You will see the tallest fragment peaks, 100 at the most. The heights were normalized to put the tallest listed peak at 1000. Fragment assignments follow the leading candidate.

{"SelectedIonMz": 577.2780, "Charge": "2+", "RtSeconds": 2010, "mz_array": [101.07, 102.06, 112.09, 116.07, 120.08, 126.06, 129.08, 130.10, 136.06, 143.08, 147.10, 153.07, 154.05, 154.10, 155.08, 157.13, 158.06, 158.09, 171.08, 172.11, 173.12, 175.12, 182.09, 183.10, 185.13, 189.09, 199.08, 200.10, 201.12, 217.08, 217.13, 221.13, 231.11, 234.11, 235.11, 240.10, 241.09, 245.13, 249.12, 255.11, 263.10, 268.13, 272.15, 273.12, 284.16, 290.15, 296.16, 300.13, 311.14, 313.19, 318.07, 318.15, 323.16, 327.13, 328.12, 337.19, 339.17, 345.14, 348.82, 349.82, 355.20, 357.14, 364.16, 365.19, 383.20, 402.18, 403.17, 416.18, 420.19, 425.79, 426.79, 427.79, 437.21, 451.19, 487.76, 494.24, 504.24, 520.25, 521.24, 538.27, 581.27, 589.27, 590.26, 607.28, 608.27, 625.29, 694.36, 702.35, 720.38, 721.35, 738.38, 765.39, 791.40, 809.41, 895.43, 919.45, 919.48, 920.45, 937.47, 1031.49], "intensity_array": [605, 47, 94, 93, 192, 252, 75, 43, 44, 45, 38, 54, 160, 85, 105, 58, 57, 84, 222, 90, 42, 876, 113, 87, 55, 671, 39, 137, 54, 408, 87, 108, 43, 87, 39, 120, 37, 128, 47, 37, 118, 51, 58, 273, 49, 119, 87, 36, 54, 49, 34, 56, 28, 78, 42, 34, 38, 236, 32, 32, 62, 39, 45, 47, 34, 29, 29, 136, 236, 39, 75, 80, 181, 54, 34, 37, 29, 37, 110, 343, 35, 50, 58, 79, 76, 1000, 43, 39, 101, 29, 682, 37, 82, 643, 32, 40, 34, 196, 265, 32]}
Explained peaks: 175.12 is y1; 290.15 is y2; 437.21 is y3; 538.27 is y4; 625.29 is y5; 738.38 is y6; 809.41 is y7; 937.47 is y8; 217.08 is b2; 345.14 is b3; 416.18 is b4; 158.09 is y1-NH3; 273.12 is y2-NH3; 420.19 is y3-NH3; 520.25 is y4-H2O; 521.24 is y4-NH3; 607.28 is y5-H2O; 608.27 is y5-NH3; 720.38 is y6-H2O; 721.35 is y6-NH3; 791.40 is y7-H2O; 919.45 is y8-H2O; 920.45 is y8-NH3; 327.13 is b3-H2O; 189.09 is a2; 157.13 is AL-CO internal; 172.11 is QA-CO internal; 185.13 is AL internal; 200.10 is QA internal; 221.13 is TF-CO internal; 249.12 is TF internal; 263.10 is FD internal; 313.19 is QAL internal; 101.07 is Q immonium; 120.08 is F immonium
Top hit: SEQALSTFDR 99%
Elemental formula: C48H76N14O19 | Intensity explained: 68% | Bond coverage: 8 of 9 | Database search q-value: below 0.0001 | Protein match: Adenine phosphoribosyltransferase (apt, O87330) | Protein positions: 2-11 | Species: Corynebacterium glutamicum

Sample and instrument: Sample organism: Corynebacterium glutamicum ATCC 13032. Experimental condition: strain: ATCC 13032; genotype: wild type; material: cells; medium: glucose minimal medium; time: late exponential phase; treatment: regular iron; dose: 36 µM iron. The digest was prepared with trypsin. Acquisition instrument: TripleTOF 6600.